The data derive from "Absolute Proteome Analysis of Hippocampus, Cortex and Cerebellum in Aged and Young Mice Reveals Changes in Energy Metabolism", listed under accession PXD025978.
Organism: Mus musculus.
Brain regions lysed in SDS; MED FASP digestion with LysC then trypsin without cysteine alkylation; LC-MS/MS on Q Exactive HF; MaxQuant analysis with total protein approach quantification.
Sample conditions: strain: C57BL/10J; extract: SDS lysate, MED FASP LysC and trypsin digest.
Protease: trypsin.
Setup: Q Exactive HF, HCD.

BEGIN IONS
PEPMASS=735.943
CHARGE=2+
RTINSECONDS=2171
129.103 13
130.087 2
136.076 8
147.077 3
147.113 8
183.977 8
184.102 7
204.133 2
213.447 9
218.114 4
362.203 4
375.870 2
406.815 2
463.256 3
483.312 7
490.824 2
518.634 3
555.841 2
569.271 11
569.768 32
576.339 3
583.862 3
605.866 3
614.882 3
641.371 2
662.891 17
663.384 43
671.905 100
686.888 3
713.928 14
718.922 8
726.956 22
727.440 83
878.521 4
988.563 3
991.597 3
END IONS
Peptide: VARREIGILTTNK - 99%
Chemical formula: C63H115N21O19
Calculated monoisotopic mass: 1469.8678 Da
Explained intensity: 34%
Bonds covered: 6 of 12
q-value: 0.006
Residues whose order the peaks leave open: V1-R4, E5-I8
Annotated peaks:
y1-18: 129.103
y1-17: 130.087
y1: 147.113
y3: 362.203
y4: 463.256
b4: 483.312
y5: 576.339
b11(2+): 605.866
b12(2+): 662.891
precursor-17(2+): 727.440
b8-17: 878.521
y9: 988.563
b9-17: 991.597